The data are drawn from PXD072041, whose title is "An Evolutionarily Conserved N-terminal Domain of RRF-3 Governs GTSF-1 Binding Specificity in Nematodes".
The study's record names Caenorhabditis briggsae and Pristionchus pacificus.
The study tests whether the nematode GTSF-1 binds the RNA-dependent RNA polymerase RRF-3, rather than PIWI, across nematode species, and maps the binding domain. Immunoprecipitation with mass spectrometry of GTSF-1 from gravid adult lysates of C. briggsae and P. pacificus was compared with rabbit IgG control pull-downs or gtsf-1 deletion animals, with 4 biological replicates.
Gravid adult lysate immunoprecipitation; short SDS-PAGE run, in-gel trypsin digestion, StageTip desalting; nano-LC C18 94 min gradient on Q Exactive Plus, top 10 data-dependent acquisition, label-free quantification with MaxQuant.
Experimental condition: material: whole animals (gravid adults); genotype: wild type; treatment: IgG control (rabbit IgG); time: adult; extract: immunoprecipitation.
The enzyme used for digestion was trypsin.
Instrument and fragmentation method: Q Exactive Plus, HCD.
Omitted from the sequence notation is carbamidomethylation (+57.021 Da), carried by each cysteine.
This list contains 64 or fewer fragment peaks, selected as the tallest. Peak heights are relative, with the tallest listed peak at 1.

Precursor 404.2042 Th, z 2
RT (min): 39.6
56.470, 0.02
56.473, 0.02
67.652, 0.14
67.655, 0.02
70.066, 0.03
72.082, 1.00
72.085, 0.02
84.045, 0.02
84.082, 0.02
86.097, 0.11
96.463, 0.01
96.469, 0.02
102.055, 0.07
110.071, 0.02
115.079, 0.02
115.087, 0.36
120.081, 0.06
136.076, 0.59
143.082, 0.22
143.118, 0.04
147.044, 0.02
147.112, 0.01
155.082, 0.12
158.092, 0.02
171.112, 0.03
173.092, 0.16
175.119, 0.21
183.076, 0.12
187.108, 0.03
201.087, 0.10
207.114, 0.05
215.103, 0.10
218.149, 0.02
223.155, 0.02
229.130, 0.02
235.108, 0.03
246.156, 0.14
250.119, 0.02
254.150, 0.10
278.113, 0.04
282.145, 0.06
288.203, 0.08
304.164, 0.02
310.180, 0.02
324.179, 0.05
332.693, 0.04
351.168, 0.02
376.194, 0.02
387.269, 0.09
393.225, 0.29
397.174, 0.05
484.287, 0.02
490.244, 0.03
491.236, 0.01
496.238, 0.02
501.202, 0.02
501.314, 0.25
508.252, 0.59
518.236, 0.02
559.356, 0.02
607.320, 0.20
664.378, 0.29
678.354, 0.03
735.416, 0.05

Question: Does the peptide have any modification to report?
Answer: The answer is no.

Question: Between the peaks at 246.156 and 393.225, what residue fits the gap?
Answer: Measured gap 147.069 versus residue mass 147.068: a match to phenylalanine (F).

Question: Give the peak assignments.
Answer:
- immonium V, 72.082
- immonium E-18, 84.045
- a(1), 102.055
- immonium F, 120.081
- int(AV-28), 143.118
- y(1)-17, 158.092
- int(AV), 171.112
- a(2), 173.092
- y(1), 175.119
- b(2)-18, 183.076
- int(VD-28), 187.108
- b(2), 201.087
- int(VD), 215.103
- y(2)-17, 229.130
- y(2), 246.156
- b(3)-18, 282.145
- y(5)^2+, 304.164
- y(3)-17, 376.194
- y(3), 393.225
- b(4)-18, 397.174
- y(4)-18, 490.244
- y(4), 508.252
- y(5), 607.320
- y(6), 678.354

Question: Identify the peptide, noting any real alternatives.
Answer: EAVDFAR - 0.99

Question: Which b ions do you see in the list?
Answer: b2.

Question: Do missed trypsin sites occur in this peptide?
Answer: No.

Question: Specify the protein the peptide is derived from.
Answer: pyruvate carboxylase (WBGene00118450, A0A2A6BWF1, Pristionchus pacificus), residues 810 to 816.